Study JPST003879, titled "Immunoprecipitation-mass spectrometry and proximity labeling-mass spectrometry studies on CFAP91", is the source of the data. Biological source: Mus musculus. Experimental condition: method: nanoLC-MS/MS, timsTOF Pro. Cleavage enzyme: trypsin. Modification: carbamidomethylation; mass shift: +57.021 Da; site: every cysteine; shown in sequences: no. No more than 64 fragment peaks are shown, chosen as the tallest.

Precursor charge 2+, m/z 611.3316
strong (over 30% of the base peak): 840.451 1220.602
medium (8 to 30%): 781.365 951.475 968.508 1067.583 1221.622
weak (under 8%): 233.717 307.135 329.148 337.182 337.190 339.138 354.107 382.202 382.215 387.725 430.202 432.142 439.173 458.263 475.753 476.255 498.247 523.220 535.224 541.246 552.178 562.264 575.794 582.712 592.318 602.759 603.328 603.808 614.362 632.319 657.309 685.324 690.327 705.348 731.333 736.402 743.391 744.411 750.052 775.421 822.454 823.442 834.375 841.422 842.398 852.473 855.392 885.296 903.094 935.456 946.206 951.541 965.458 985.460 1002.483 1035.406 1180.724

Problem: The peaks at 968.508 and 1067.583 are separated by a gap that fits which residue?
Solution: The observed gap, 99.075, agrees with the residue mass of valine (V), 99.068.

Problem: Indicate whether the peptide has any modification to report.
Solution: Negative.

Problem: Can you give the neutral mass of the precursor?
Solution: The m/z less the proton mass (1.00728), all multiplied by 2, is 1220.649 Da.

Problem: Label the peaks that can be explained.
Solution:
| m/z | ion |
|---|---|
| 614.362 | y5 |
| 743.391 | y6 +E |
| 840.451 | y7 +P |
| 968.508 | y8 +Q |
| 1067.583 | y9 +V |
| 382.215 | b4 |
| 822.454 | y7-H2O |
| 823.442 | y7-NH3 |
| 951.475 | y8-NH3 |
| 475.753 | y8-H2O²⁺ |
| 476.255 | y8-NH3²⁺ |

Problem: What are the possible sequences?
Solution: GPVQPETLQPR [99%]

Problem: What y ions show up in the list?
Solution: y5, y6, y7, y8 and y9.